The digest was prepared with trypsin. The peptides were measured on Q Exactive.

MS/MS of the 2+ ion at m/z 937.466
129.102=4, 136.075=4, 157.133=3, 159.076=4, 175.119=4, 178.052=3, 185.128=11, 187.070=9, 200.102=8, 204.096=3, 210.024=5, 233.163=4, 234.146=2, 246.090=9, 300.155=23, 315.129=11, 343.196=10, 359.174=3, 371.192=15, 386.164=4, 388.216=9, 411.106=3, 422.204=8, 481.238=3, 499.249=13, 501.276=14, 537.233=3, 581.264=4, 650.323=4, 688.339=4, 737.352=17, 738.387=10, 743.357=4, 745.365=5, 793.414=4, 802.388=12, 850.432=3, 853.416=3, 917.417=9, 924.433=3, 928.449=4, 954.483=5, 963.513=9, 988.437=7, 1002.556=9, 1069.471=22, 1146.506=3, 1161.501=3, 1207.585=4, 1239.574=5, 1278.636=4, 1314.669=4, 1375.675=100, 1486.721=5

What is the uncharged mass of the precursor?
1872.917 Da = 2 × (m/z − 1.00728).

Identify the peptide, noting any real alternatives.
LADAQPAEDLLSLDGMSK (confidence 0.99)

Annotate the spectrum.
1375.675 is y13, 300.155 is b3, 737.352 is y7, 371.192 is b4, 499.249 is b5, 185.128 is b2, 315.129 is int(DAQ), 343.196 is a4, 187.070 is int(AD), 963.513 is y9, 422.204 is y4, 200.102 is int(AQ), 1486.721 is y14-17, 129.102 is y1-18, 1207.585 is y11, 159.076 is int(AD-28), 743.357 is y14-18^2, 650.323 is y6, 1278.636 is y12, 386.164 is int(ADAQ), 688.339 is y13^2, 928.449 is prec-18^2, 537.233 is y5, 850.432 is y8, 157.133 is a2, 481.238 is b5-18, 234.146 is y2

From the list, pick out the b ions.
b2, b3, b4 and b5.

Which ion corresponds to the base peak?
Assignment for m/z 1375.675: y13, i.e. the last 13 residues (PAEDLLSLDGMSK), charge 1+.